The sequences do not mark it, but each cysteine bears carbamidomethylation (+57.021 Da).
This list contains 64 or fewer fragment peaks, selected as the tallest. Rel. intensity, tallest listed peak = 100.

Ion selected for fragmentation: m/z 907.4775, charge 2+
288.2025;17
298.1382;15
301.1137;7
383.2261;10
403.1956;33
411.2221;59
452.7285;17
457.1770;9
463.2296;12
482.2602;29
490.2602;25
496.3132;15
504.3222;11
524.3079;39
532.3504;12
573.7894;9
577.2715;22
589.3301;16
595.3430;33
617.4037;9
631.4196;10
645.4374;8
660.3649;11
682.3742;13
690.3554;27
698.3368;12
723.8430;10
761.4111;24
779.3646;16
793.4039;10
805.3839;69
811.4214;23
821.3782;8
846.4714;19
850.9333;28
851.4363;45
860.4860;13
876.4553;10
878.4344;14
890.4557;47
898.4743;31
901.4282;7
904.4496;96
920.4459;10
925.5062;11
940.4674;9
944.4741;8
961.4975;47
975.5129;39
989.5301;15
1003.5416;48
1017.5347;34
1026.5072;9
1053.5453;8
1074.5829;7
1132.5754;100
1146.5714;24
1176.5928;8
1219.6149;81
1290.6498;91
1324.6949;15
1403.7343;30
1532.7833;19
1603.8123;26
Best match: IPAEIASEIETAVSDLR (confidence 0.99)
Calculated mass: 1812.9469 Da
Error: -3.6 ppm
Backbone bonds with an ion: 14 of 16
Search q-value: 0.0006
Observed mass: 1812.940 Da
Peak assignments: 288.2025: y2 +LR, 490.2602: y4 +SD, 589.3301: y5 +V, 660.3649: y6 +A, 761.4111: y7 +T, 890.4557: y8 +E, 1003.5416: y9 +I, 1132.5754: y10 +E, 1219.6149: y11 +S, 1290.6498: y12 +A, 1403.7343: y13 +I, 1532.7833: y14 +E, 1603.8123: y15 +A, 850.9333: y16++ +P, 411.2221: b4, 524.3079: b5 +I, 595.3430: b6 +A, 682.3742: b7 +S, 811.4214: b8 +E, 1053.5453: b10 +IE, 1324.6949: b13 +TAV, 793.4039: b8-H2O, 383.2261: a4, 496.3132: a5, 898.4743: prec-H2O++, 298.1382: int. PAE, 482.2602: int. PAEIA, 851.4363: y16++ M+1

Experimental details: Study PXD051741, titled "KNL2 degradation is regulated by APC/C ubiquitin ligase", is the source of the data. The analysed material came from Arabidopsis thaliana. Conditions of this sample: extract: IgG bead affinity purification, in-gel tryptic digest. The protein sample was treated with trypsin for digestion. Acquired on maXis.